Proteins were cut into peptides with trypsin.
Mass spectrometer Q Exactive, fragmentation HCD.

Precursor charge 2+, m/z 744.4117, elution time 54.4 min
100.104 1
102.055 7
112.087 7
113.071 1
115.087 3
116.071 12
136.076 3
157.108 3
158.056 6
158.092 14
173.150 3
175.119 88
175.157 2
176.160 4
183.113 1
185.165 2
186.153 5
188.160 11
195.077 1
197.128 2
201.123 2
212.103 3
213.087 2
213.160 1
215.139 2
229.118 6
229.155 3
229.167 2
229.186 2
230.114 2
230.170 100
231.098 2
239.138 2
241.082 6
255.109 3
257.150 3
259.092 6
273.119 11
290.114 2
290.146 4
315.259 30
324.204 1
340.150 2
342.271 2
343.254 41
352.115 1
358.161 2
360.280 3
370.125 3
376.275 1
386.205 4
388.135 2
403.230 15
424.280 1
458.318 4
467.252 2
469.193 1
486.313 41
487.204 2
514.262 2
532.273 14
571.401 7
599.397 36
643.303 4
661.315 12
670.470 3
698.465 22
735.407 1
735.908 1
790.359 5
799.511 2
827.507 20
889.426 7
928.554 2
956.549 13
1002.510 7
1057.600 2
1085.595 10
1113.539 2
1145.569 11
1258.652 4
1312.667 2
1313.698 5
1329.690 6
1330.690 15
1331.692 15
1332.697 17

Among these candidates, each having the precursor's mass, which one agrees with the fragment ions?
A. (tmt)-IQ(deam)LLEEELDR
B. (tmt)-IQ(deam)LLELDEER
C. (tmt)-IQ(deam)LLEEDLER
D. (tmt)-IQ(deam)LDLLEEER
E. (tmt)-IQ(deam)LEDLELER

Answer: A, (tmt)-IQ(deam)LLEEELDR.

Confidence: 0.95
Interpreted peaks: 102.055 [imm. E] | 112.087 [imm. R-NH3] | 157.108 [y1-H2O] | 158.092 [y1-NH3] | 175.119 [y1] | 201.123 [internal LD-CO] | 229.118 [internal LD] | 230.170 [tag ion] | 231.098 [internal EE-CO] | 241.082 [internal EE-H2O] | 259.092 [internal EE] | 273.119 [y2-NH3] | 290.146 [y2] | 315.259 [a1] | 340.150 [internal ELD-H2O] | 343.254 [b1] | 358.161 [internal ELD] | 370.125 [internal EEE-H2O] | 386.205 [y3-NH3] | 388.135 [internal EEE] | 403.230 [y3] | 487.204 [internal EELD] | 514.262 [y4-H2O] | 532.273 [y4] | 643.303 [y5-H2O] | 661.315 [y5] | 670.470 [a4] | 698.465 [b4] | 735.407 [precursor-H2O++] | 735.908 [precursor-H2O++ 13C] | 790.359 [y6] | 799.511 [a5] | 827.507 [b5] | 928.554 [a6] | 956.549 [b6] | 1057.600 [a7] | 1085.595 [b7] | 1145.569 [y9] | 1313.698 [b9]